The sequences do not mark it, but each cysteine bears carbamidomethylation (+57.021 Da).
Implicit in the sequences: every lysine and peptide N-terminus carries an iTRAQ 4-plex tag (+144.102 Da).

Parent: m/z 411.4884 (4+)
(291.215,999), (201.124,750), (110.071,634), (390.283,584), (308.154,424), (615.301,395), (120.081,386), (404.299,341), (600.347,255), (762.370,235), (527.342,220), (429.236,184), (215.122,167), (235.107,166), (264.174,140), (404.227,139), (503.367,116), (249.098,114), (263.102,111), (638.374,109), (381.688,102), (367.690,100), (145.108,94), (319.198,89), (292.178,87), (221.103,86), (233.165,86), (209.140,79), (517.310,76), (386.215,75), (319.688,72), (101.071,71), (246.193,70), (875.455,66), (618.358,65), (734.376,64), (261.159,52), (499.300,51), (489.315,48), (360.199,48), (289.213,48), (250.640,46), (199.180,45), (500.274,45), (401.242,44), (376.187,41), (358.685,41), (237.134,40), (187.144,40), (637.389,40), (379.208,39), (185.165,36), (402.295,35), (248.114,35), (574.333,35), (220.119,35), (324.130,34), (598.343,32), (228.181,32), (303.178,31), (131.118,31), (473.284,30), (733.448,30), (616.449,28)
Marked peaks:
ion	m/z
immonium Q	101.071
immonium H	110.071
immonium F	120.081
intact tag	145.108
internal HV-CO	209.140
b(2)(2+)	215.122
internal FL-CO	233.165
internal DF-CO	235.107
internal HV	237.134
b(3)(2+)	250.640
internal FL	261.159
internal DF	263.102
y(3)(2+)	264.174
y(1)	291.215
b(1)	292.178
b(4)(2+)	308.154
y(4)-NH3(2+)	319.688
internal HAD	324.130
internal DFL	376.187
internal LQH	379.208
b(5)(2+)	381.688
y(2)	390.283
a(2)	401.242
b(2)	429.236
b(3)	500.274
y(3)	527.342
b(4)	615.301
y(4)-H2O	637.389
y(4)-NH3	638.374
a(5)	734.376
b(5)	762.370
b(6)	875.455
Top hit: FHADFLLQHVK (0.99)
Modifications: only the fixed ones
Calculated monoisotopic mass: 1641.9235 Da
Precursor mass error: +0.6 ppm
Share of listed intensity explained: 66%
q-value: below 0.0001
From protein: Serine hydrolase BPHL (Bphl, Q8R164)
Residues: 250-260
Taxon: Mus musculus
Observed mass: 1641.924 Da
Residues the ladder does not order: L7-Q8

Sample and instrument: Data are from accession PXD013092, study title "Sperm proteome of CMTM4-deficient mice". Species of origin: Mus musculus. Recorded for this sample: material: sperm; itraq mix: Cmtm4 knockout and wild type. Protease: trypsin. What were the spectra measured on? Q Exactive.